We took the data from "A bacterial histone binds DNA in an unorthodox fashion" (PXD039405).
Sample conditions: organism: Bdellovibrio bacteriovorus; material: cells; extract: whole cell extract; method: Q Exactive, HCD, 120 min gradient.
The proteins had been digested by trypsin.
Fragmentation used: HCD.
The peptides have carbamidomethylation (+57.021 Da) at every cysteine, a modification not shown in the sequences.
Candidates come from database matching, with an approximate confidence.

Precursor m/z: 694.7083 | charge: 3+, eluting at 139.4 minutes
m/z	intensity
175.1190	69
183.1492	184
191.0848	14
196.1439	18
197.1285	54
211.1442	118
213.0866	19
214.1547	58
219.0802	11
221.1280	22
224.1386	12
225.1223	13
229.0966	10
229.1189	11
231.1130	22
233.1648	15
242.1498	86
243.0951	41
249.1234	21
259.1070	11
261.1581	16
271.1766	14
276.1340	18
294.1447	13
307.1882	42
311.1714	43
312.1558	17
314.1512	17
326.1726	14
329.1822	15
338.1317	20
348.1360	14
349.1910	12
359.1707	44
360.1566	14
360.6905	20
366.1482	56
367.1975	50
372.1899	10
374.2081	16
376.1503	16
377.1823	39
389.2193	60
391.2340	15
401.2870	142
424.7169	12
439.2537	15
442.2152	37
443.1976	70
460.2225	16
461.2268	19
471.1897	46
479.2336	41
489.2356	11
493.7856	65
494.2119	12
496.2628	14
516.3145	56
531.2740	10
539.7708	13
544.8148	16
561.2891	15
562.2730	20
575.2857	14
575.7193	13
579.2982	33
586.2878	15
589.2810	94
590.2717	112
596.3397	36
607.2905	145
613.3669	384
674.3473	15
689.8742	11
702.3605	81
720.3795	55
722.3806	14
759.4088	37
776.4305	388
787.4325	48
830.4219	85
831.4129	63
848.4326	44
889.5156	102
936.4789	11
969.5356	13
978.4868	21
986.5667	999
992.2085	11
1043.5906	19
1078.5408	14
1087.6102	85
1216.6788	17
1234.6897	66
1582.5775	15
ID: QLSMFIQFTPIYPDIIR
Assignment confidence: 99%
Elemental formula: C99H152N22O25S
Error: +0.5 ppm
Explained intensity: 85%
Backbone bonds with an ion: 14 of 16
Observed mass: 2081.103 Da
Order not shown by the fragments: Q1-L2
Explained peaks: 175.1190 = y1, 401.2870 = y3, 516.3145 = y4, 613.3669 = y5, 307.1882 = y5++, 776.4305 = y6, 889.5156 = y7, 986.5667 = y8, 493.7856 = y8++, 1087.6102 = y9, 1234.6897 = y10, 242.1498 = b2, 329.1822 = b3, 460.2225 = b4, 607.2905 = b5, 720.3795 = b6, 848.4326 = b7, 271.1766 = y2-NH3, 596.3397 = y5-NH3, 759.4088 = y6-NH3, 969.5356 = y8-NH3, 1216.6788 = y10-H2O, 224.1386 = b2-H2O, 225.1223 = b2-NH3, 311.1714 = b3-H2O, 312.1558 = b3-NH3, 442.2152 = b4-H2O, 443.1976 = b4-NH3, 589.2810 = b5-H2O, 702.3605 = b6-H2O, 830.4219 = b7-H2O, 831.4129 = b7-NH3, 1078.5408 = b9-H2O, 214.1547 = a2, 579.2982 = a5, 183.1492 = int(PI-CO), 191.0848 = int(SM-CO), 211.1442 = int(PI), 213.0866 = int(PD), 219.0802 = int(SM), 221.1280 = int(FT-CO), 229.1189 = int(DI), 231.1130 = int(FT-H2O), 233.1648 = int(FI-CO), 249.1234 = int(FT), 261.1581 = int(FI), 276.1340 = int(QF), 326.1726 = int(PDI), 348.1360 = int(SMF-H2O), 359.1707 = int(QFT-H2O), 366.1482 = int(SMF), 374.2081 = int(PIY), 376.1503 = int(YPD), 377.1823 = int(QFT), 389.2193 = int(FIQ), 439.2537 = int(PDII), 479.2336 = int(LSMF), 489.2356 = int(IYPD), 586.2878 = int(PIYPD)